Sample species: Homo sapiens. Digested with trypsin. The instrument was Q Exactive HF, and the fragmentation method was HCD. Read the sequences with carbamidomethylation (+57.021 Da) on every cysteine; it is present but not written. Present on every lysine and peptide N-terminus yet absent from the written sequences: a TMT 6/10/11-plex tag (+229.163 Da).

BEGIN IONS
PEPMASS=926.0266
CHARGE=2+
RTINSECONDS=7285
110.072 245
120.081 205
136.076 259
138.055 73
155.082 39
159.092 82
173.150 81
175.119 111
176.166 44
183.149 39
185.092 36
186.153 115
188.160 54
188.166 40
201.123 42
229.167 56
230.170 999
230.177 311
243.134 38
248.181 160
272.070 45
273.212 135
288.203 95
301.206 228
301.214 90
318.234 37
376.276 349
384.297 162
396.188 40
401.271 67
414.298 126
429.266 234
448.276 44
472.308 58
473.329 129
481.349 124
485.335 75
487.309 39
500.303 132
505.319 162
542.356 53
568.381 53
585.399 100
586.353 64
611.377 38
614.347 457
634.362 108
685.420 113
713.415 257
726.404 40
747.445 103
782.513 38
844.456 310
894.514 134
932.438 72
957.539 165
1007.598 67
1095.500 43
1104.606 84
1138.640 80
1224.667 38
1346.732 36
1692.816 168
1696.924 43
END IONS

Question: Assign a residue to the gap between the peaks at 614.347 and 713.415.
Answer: That is a gap of 99.068, so it matches valine (V) (residue mass 99.068).

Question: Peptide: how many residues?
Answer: Residue count: 12.

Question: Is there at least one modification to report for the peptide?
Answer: No, nothing to report.

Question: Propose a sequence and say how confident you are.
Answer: AQANVMLFLEEK
ID confidence: 99%

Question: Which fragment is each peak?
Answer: 376.28 [y_1] | 505.32 [y_2] | 634.36 [y_3] | 747.45 [y_4] | 894.51 [y_5] | 1007.60 [y_6] | 1138.64 [y_7] | 301.21 [b_1] | 429.27 [b_2] | 500.30 [b_3] | 614.35 [b_4] | 713.42 [b_5] | 844.46 [b_6] | 957.54 [b_7] | 1104.61 [b_8] | 1346.73 [b_10] | 487.31 [y_2-H2O] | 273.21 [a_1] | 401.27 [a_2] | 472.31 [a_3] | 586.35 [a_4] | 685.42 [a_5] | 243.13 [internal-LE] | 120.08 [immonium F] | 230.17 [whole tag]

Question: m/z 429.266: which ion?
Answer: For m/z 429.266, the assignment is b_2: the first 2 residues (AQ), charge 1+.

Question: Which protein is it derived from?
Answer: Tripartite motif-containing protein 16-like protein (TRIM16L, Q309B1), residues 13 to 24; the same sequence is also encoded elsewhere (other genes: 1).

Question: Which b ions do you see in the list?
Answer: b1, b2, b3, b4, b5, b6, b7, b8 and b10.

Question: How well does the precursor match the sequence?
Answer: The error is +0.5 ppm, given a calculated m/z of 926.0262.